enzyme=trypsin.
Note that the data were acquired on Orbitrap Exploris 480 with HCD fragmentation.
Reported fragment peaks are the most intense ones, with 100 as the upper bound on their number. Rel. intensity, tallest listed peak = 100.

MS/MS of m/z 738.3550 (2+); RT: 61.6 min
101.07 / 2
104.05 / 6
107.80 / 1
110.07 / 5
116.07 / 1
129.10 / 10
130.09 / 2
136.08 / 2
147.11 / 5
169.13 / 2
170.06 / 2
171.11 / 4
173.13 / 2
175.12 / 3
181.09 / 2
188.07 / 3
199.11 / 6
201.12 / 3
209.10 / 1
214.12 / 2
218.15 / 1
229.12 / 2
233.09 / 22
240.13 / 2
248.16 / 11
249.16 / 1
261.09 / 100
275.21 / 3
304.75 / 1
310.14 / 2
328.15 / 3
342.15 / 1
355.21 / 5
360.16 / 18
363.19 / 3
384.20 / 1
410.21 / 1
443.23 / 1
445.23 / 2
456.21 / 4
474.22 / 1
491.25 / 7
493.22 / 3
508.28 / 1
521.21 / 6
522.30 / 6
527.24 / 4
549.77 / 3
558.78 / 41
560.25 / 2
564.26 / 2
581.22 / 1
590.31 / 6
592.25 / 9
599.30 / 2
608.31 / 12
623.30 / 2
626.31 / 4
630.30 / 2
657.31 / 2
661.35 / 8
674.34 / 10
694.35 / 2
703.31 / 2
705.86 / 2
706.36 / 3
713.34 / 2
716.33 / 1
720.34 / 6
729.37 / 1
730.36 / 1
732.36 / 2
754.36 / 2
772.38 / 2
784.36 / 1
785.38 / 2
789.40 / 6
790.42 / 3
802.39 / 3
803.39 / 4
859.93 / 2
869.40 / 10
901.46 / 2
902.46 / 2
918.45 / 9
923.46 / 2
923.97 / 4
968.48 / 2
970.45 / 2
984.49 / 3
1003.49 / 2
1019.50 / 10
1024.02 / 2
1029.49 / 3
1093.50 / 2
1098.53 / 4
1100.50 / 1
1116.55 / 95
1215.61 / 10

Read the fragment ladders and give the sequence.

The precursor m/z of 738.3550 at charge 2+ translates to a neutral mass of 1474.695 Da.

We read the y series from the C-terminus, starting from water plus a proton (19.018):
y1 147.11: +128.09 = K
y2 248.16: +101.05 = T
y3 363.19: +115.03 = D
y4 491.25: +128.06 = Q
y5 590.31: +99.06 = V
y6 661.35: +71.04 = A
y7 789.40: +128.05 = Q
y8 918.45: +129.05 = E
y9 1019.50: +101.05 = T
y10 1116.55: +97.05 = P
y11 1215.61: +99.06 = V
Going from the last y ion to the whole peptide (MH+): 260.09 = perhaps E + M (order unknown)

b series (read from the N-terminus; start 1.007, a proton):
b2 261.09: +260.08 = perhaps E + M (order unknown)
b3 360.16: +99.07 = V

Sequence with mass gaps: <gap 260.08>VPTEQAVQDTK.

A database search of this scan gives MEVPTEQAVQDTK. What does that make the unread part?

260.08 = ME (calculated 260.083)
Calculated mass 1474.697 Da; observed 1474.695 Da.

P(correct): 99%
Matched peaks: imm(Q) (101.07); imm(M) (104.05); y1-H2O (129.10); y1-NH3 (130.09); y1 (147.11); int AV (171.11); int PT-H2O (181.09); int PT (199.11); int EV-CO (201.12); int EV (229.12); a2 (233.09); y2 (248.16); b2 (261.09); int PTE-H2O (310.14); int PTE (328.15); b3-H2O (342.15); b3 (360.16); y3 (363.19); int PTEQ (456.21); y4-NH3 (474.22); y4 (491.25); int PTEQA (527.24); y10-H2O^2 (549.77); y10^2 (558.78); y5 (590.31); y11^2 (608.31); y6 (661.35); y7-NH3 (772.38); y7 (789.40); y8 (918.45); y9 (1019.50); y10-H2O (1098.53); y10 (1116.55); y11 (1215.61)